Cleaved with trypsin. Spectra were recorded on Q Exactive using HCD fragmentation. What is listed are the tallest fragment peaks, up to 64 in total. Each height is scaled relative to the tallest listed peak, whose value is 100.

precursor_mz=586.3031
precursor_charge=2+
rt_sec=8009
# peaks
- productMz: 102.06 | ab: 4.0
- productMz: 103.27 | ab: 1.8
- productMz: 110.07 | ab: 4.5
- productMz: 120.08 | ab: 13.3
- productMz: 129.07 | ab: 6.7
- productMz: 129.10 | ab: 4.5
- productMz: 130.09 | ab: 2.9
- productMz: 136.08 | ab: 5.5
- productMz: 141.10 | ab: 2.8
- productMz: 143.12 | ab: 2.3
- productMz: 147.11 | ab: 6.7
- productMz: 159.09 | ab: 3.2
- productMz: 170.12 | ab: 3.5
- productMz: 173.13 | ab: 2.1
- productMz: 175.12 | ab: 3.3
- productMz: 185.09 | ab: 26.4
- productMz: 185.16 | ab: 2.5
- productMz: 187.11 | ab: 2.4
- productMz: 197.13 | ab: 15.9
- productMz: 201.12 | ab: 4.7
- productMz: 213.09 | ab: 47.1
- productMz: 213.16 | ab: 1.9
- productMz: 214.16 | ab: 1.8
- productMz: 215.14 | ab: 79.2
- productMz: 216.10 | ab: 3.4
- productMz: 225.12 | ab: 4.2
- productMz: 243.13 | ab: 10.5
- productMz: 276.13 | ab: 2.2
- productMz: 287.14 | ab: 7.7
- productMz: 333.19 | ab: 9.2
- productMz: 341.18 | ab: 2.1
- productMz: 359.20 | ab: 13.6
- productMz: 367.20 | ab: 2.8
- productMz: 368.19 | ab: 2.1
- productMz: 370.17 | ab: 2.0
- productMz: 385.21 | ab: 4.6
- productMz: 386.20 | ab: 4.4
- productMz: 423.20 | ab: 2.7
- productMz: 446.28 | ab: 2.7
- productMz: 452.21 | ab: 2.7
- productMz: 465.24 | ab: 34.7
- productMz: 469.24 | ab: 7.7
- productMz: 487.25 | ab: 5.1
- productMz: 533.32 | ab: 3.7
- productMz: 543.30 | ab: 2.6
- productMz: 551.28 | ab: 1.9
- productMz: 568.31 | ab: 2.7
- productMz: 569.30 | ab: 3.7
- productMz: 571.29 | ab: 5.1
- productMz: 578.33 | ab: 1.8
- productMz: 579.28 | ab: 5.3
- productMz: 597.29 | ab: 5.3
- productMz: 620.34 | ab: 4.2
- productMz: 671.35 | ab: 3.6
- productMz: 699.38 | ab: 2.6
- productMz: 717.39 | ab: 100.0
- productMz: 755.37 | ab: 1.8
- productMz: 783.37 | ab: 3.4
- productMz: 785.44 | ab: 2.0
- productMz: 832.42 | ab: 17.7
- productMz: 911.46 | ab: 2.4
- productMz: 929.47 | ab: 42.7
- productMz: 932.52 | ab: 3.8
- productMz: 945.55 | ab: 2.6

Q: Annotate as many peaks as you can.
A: 102.06 -> a1; 129.10 -> y1-H2O; 130.09 -> y1-NH3; 147.11 -> y1; 159.09 -> imm. W; 173.13 -> SL-CO internal; 185.09 -> PS internal; 201.12 -> SL internal; 213.09 -> PD internal; 215.14 -> a2; 225.12 -> b2-H2O; 243.13 -> b2; 333.19 -> y2; 359.20 -> y6 2+; 385.21 -> PSSL internal; 446.28 -> y3; 465.24 -> y8 2+; 533.32 -> y4; 571.29 -> PSSLW internal; 597.29 -> PDPSSL internal; 620.34 -> y5; 699.38 -> y6-H2O; 717.39 -> y6; 832.42 -> y7; 911.46 -> y8-H2O; 929.47 -> y8

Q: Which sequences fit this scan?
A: EIPDPSSLWK
Probability: 99%

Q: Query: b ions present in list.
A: b2.

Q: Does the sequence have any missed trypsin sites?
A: Count: 0.

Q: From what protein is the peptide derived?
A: Proteasome assembly chaperone 2 (PSMG2, A0A8V0X4H8, Gallus gallus), residues 246 to 255.